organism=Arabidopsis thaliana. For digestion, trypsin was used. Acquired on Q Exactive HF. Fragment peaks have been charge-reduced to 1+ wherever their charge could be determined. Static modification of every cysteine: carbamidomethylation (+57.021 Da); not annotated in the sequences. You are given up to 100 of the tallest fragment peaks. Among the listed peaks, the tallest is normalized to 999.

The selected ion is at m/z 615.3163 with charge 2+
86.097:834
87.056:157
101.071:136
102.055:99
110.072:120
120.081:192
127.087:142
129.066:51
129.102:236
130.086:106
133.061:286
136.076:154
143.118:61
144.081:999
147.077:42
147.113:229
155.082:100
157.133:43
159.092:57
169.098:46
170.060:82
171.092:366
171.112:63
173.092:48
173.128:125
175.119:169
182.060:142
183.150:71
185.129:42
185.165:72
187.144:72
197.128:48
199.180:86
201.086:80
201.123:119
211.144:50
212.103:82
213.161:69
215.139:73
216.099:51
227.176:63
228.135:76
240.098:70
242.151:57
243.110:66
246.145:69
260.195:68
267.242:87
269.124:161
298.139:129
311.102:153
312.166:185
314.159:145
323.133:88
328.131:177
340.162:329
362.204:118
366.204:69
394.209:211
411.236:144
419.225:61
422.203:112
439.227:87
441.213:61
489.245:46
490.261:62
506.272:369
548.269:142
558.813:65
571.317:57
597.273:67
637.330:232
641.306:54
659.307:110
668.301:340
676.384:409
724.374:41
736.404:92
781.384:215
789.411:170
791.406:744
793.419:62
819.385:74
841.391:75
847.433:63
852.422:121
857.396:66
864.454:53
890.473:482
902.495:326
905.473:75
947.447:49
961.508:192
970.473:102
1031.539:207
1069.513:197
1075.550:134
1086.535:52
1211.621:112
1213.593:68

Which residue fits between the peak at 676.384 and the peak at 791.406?
The residue mass of aspartate (D) is 115.027, which matches the gap of 115.022.

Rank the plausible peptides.
#1 GPNAVDGLPSFR - firm

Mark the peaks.
86.097 imm(L/I) | 87.056 imm(N) | 120.081 imm(F) | 127.087 a2 | 155.082 b2 | 175.119 y1 | 269.124 b3 | 312.166 a4 | 323.133 b4-NH3 | 340.162 b4 | 411.236 a5 | 422.203 b5-NH3 | 439.227 b5 | 489.245 y4-NH3 | 506.272 y4 | 676.384 y6 | 791.406 y7 | 890.473 y8 | 961.508 y9 | 1075.550 y10

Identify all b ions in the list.
b2, b3, b4 and b5.

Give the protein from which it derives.
UDP-glycosyltransferase 85A2 (UGT85A2, Q9ZWJ3), residues 56 to 67 (other genes whose proteins hold it: 5).

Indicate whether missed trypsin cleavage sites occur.
Missed cleavages: none.